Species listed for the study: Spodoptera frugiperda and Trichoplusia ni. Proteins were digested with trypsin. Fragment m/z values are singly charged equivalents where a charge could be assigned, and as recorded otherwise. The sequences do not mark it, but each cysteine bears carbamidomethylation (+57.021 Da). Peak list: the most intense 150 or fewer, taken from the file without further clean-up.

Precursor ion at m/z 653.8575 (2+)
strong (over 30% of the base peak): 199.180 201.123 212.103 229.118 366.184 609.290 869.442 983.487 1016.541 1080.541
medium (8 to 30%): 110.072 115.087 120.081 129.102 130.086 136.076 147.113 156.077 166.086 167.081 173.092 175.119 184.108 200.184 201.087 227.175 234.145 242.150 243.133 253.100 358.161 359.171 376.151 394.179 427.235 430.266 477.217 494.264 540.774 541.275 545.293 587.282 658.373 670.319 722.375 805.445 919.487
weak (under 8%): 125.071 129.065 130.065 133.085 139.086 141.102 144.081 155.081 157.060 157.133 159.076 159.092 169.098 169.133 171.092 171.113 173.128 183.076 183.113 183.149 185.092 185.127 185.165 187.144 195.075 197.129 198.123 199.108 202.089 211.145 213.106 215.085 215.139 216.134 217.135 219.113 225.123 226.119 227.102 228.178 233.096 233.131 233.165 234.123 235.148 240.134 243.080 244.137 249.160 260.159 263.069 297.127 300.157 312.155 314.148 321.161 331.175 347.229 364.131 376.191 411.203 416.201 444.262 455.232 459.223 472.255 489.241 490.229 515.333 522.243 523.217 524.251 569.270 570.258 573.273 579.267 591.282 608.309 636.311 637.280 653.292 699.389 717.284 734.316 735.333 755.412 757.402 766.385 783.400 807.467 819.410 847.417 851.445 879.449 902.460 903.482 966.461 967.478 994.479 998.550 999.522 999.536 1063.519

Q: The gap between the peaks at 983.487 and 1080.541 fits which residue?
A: Here the gap is 97.054, a match for proline (P) with its residue mass of 97.053.

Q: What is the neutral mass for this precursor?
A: A neutral mass of 1305.700 Da follows from (m/z − 1.00728) × 2.

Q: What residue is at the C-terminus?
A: Lysine (K).

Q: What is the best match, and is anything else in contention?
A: {"IIPNFLDM(ox)ISK": "99%"}

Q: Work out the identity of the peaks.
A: 199.18 (a2) | 1016.54 (y9-CH4SO) | 983.49 (y8) | 869.44 (y7) | 1080.54 (y9) | 609.29 (y5) | 359.17 (internal PNF) | 805.45 (y7-CH4SO) | 919.49 (y8-CH4SO) | 722.38 (y6) | 120.08 (F immonium) | 234.15 (y2) | 540.77 (y9++) | 545.29 (y5-CH4SO) | 494.26 (y4) | 541.28 (y9++ isotope) | 227.18 (b2) | 147.11 (y1) | 129.10 (y1-H2O) | 430.27 (y4-CH4SO) | 658.37 (y6-CH4SO) | 587.28 (internal PNFLD) | 376.15 (internal LDM(ox)) | 200.18 (a2 isotope) | 130.09 (y1-NH3) | 472.26 (internal IPNF) | 347.23 (y3) | 1063.52 (y9-NH3) | 216.13 (y2-H2O) | 734.32 (internal PNFLDM(ox)) | 966.46 (y8-NH3) | 490.23 (internal NFLD) | 591.28 (y5-H2O) | 228.18 (b2 isotope) | 489.24 (internal LDM(ox)I) | 235.15 (y2 isotope) | 217.14 (y2-H2O isotope)

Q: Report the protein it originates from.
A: SFRICE_014571 (SFRICE_014571, A0A2H1V7T9, Spodoptera frugiperda), residues 190 to 200; it is shared, with other genes numbering 2.

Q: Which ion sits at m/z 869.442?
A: The peak at m/z 869.442 is the ion y7, which here means the last 7 residues (FLDMISK), charge 1+.

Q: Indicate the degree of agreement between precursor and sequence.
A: The theoretical value, m/z 653.8574, yields a relative error of +0.1 ppm.